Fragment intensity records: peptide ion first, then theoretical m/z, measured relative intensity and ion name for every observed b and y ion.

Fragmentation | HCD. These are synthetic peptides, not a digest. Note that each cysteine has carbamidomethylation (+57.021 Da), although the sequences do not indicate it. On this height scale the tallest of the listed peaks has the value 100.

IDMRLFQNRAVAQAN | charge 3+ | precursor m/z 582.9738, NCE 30
<peaks>
817.4150 = 3 "y14^2+"
807.9303 = 65 "b14^2+"
776.4124 = 2 "b6"
772.4117 = 100 "b13^2+"
708.3824 = 51 "b12^2+"
694.3813 = 24 "y12^2+"
672.8639 = 21 "b11^2+"
623.3297 = 6 "b10^2+"
587.8111 = 5 "b9^2+"
509.7606 = 4 "b8^2+"
229.1183 = 4 "b2"
204.0979 = 23 "y2"
133.0608 = 70 "y1"
</peaks>

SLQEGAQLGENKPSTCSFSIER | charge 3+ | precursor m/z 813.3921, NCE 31
<peaks>
1611.7432 = 7 "y14"
1554.7217 = 3 "y13"
1425.6791 = 5 "y12"
1311.6361 = 5 "y11"
1183.5413 = 100 "y10"
1119.5264 = 21 "y20^2+"
1086.4884 = 11 "y9"
1055.4971 = 53 "y19^2+"
999.4564 = 8 "y8"
990.9758 = 55 "y18^2+"
962.4651 = 19 "y17^2+"
926.9465 = 20 "y16^2+"
898.4088 = 9 "y7"
862.9172 = 40 "y15^2+"
827.4258 = 4 "b8"
806.3752 = 47 "y14^2+"
738.3781 = 12 "y6"
714.3417 = 6 "b7"
713.3432 = 11 "y12^2+"
656.3217 = 9 "y11^2+"
651.3461 = 9 "y5"
592.2742 = 14 "y10^2+"
586.2831 = 6 "b6"
515.2460 = 3 "b5"
504.2776 = 10 "y4"
458.2245 = 8 "b4"
417.2456 = 2 "y3"
329.1819 = 14 "b3"
304.1616 = 3 "y2"
201.1234 = 27 "b2"
175.1190 = 10 "y1"
</peaks>

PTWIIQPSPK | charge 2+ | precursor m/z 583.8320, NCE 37
<peaks>
1069.6040 = 20 "y9"
968.5564 = 38 "y8"
782.4771 = 45 "y7"
739.4138 = 2 "b6"
669.3930 = 47 "y6"
611.3552 = 4 "b5"
556.3090 = 11 "y5"
498.2711 = 14 "b4"
428.2504 = 100 "y4"
385.1870 = 23 "b3"
331.1976 = 13 "y3"
244.1656 = 66 "y2"
199.1077 = 34 "b2"
147.1128 = 7 "y1"
</peaks>

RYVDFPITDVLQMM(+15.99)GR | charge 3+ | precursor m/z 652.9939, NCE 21
<peaks>
1319.6995 = 3 "b11"
1206.6154 = 31 "b10"
1107.5470 = 53 "b9"
1066.5020 = 40 "y9"
992.5200 = 8 "b8"
965.4543 = 21 "y8"
891.4723 = 48 "b7"
863.4206 = 2 "b14^2+"
850.4274 = 11 "y7"
789.9029 = 14 "b13^2+"
751.3589 = 87 "y6"
724.3826 = 10 "b12^2+"
681.3355 = 62 "b5"
660.3533 = 27 "b11^2+"
638.8231 = 10 "y11^2+"
638.2749 = 100 "y5"
603.8113 = 71 "b10^2+"
554.2771 = 50 "b9^2+"
534.2671 = 14 "b4"
533.7546 = 20 "y9^2+"
510.2163 = 56 "y4"
496.7636 = 19 "b8^2+"
483.2308 = 7 "y8^2+"
446.2398 = 29 "b7^2+"
425.7173 = 2 "y7^2+"
389.6978 = 50 "b6^2+"
379.1758 = 18 "y3"
376.1831 = 23 "y6^2+"
319.6411 = 6 "y5^2+"
232.1404 = 12 "y2"
175.1190 = 3 "y1"
</peaks>

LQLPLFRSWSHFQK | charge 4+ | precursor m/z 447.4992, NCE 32
<peaks>
919.4421 = 2 "y7"
716.8779 = 100 "y11^2+"
668.3515 = 50 "y10^2+"
646.3307 = 7 "y5"
611.8094 = 35 "y9^2+"
559.2987 = 5 "y4"
538.2752 = 3 "y8^2+"
515.9490 = 3 "y12^3+"
478.2543 = 88 "y11^3+"
422.2398 = 17 "y3"
280.1530 = 1 "y4^2+"
275.1714 = 9 "y2"
242.1499 = 32 "b2"
147.1128 = 16 "y1"
</peaks>

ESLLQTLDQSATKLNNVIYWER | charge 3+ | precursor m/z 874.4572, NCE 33
<peaks>
1206.6266 = 42 "y9"
1146.6028 = 29 "y19^2+"
1093.5425 = 45 "y8"
1090.0608 = 44 "y18^2+"
1026.0315 = 100 "y17^2+"
975.5076 = 42 "y16^2+"
918.9656 = 29 "y15^2+"
865.4567 = 24 "y6"
861.4521 = 49 "y14^2+"
797.4229 = 36 "y13^2+"
766.3882 = 68 "y5"
653.3042 = 65 "y4"
443.2500 = 21 "b4"
330.1660 = 81 "b3"
304.1616 = 22 "y2"
217.0819 = 31 "b2"
175.1190 = 46 "y1"
</peaks>

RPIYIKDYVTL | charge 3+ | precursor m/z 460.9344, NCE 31
<peaks>
886.5145 = 32 "b7"
771.4875 = 32 "b6"
643.3926 = 59 "b5"
530.3085 = 22 "b4"
525.2925 = 28 "b8^2+"
443.7609 = 39 "b7^2+"
367.2452 = 20 "b3"
254.1611 = 15 "b2"
233.1496 = 50 "y2"
132.1019 = 100 "y1"
</peaks>

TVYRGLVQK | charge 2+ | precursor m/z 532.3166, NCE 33
<peaks>
962.5782 = 2 "y8"
917.5203 = 41 "b8"
863.5098 = 34 "y7"
789.4617 = 100 "b7"
700.4464 = 3 "y6"
690.3933 = 54 "b6"
577.3093 = 6 "b5"
544.3453 = 4 "y5"
520.2878 = 9 "b4"
487.3239 = 1 "y4"
481.7927 = 5 "y8^2+"
459.2638 = 1 "b8^2+"
432.2585 = 7 "y7^2+"
395.2345 = 3 "b7^2+"
374.2398 = 6 "y3"
364.1867 = 1 "b3"
345.7003 = 4 "b6^2+"
289.1583 = 1 "b5^2+"
275.1714 = 14 "y2"
244.1656 = 1 "y4^2+"
201.1234 = 16 "b2"
147.1128 = 38 "y1"
</peaks>

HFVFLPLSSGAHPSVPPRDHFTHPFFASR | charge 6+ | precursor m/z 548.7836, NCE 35
<peaks>
998.0028 = 39 "y17^2+"
949.4764 = 12 "y16^2+"
856.4262 = 22 "y14^2+"
849.7595 = 6 "y23^3+"
812.0648 = 13 "y22^3+"
724.3777 = 65 "y6"
711.3573 = 14 "y18^3+"
665.6710 = 28 "y17^3+"
647.3406 = 7 "b12^2+"
644.3555 = 64 "b5"
633.3201 = 5 "y16^3+"
627.3250 = 38 "y5"
623.8094 = 5 "y10^2+"
571.2866 = 11 "y14^3+"
531.2714 = 100 "b4"
526.2805 = 7 "b15^3+"
493.2578 = 3 "b14^3+"
480.2565 = 46 "y4"
431.2219 = 10 "y7^2+"
384.2030 = 51 "b3"
371.2078 = 3 "b6^2+"
362.6925 = 54 "y6^2+"
333.1881 = 11 "y3"
322.6814 = 4 "b5^2+"
285.1346 = 51 "b2"
175.1190 = 35 "y1"
</peaks>

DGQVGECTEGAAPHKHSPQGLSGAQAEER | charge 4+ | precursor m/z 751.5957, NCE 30
<peaks>
1242.6073 = 5 "y12"
1129.5491 = 4 "y22^2+"
1079.0253 = 3 "y21^2+"
1017.4960 = 5 "y10"
1014.5039 = 7 "y20^2+"
985.9932 = 2 "y19^2+"
963.4495 = 2 "y28^3+"
950.4746 = 6 "y18^2+"
914.9561 = 14 "y17^2+"
901.7562 = 44 "y26^3+"
868.7334 = 100 "y25^3+"
866.4297 = 2 "y16^2+"
849.7262 = 9 "y24^3+"
847.3904 = 9 "y8"
806.7120 = 17 "y23^3+"
797.9003 = 3 "y15^2+"
760.3584 = 7 "y7"
753.3685 = 8 "y22^3+"
733.8528 = 3 "y14^2+"
703.3369 = 1 "y6"
676.6717 = 2 "y20^3+"
665.3233 = 3 "y13^2+"
632.2998 = 4 "y5"
621.8073 = 10 "y12^2+"
610.3065 = 2 "y17^3+"
504.2412 = 4 "y4"
457.2041 = 2 "b5"
433.2041 = 1 "y3"
400.1827 = 11 "b4"
316.6536 = 2 "y5^2+"
304.1616 = 3 "y2"
301.1143 = 54 "b3"
175.1190 = 3 "y1"
173.0557 = 10 "b2"
</peaks>

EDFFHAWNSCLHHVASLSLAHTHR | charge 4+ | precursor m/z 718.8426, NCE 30
<peaks>
1162.0393 = 6 "b20^2+"
1092.5908 = 31 "y10"
1063.5267 = 21 "y18^2+"
1026.4626 = 7 "b17^2+"
1021.5538 = 10 "y9"
969.9207 = 21 "b16^2+"
934.5217 = 7 "y8"
913.4656 = 20 "y16^2+"
890.8861 = 20 "b14^2+"
841.3519 = 25 "b13^2+"
821.4377 = 48 "y7"
778.7189 = 70 "y20^3+"
747.3097 = 28 "b6"
734.4056 = 32 "y6"
733.0326 = 81 "y19^3+"
709.3536 = 51 "y18^3+"
676.2725 = 23 "b5"
664.8627 = 52 "y12^2+"
647.3271 = 27 "y17^3+"
621.3216 = 82 "y5"
609.3128 = 7 "y16^3+"
596.3333 = 22 "y11^2+"
550.2845 = 100 "y4"
546.7991 = 10 "y10^2+"
489.2639 = 9 "y13^3+"
443.5776 = 10 "y12^3+"
413.2256 = 53 "y3"
411.2225 = 16 "y7^2+"
392.1452 = 27 "b3"
312.1788 = 20 "y8^3+"
312.1779 = 20 "y2"
311.1644 = 32 "y5^2+"
275.6459 = 49 "y4^2+"
245.0768 = 29 "b2"
175.1190 = 44 "y1"
</peaks>

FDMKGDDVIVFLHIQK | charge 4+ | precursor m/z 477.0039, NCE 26
<peaks>
1120.5343 = 4 "b10"
1021.4659 = 8 "b9"
997.6193 = 7 "y8"
908.3818 = 38 "b8"
884.5353 = 50 "y7"
815.9185 = 1 "b14^2+"
809.3134 = 58 "b7"
785.4669 = 100 "y6"
759.3765 = 12 "b13^2+"
756.4327 = 16 "y13^2+"
694.2865 = 5 "b6"
692.3852 = 20 "y12^2+"
638.3984 = 44 "y5"
606.3610 = 2 "y10^2+"
586.6467 = 69 "y15^3+"
548.8475 = 4 "y9^2+"
548.3044 = 39 "y14^3+"
525.3143 = 42 "y4"
522.2381 = 1 "b4"
504.6242 = 12 "y13^3+"
499.3133 = 46 "y8^2+"
454.6945 = 4 "b8^2+"
442.7713 = 72 "y7^2+"
405.1603 = 11 "b7^2+"
393.2371 = 39 "y6^2+"
388.2554 = 14 "y3"
366.2341 = 1 "y9^3+"
347.6469 = 2 "b6^2+"
333.2113 = 10 "y8^3+"
319.7029 = 11 "y5^2+"
295.5166 = 2 "y7^3+"
275.1714 = 9 "y2"
263.1608 = 9 "y4^2+"
263.1026 = 25 "b2"
147.1128 = 14 "y1"
</peaks>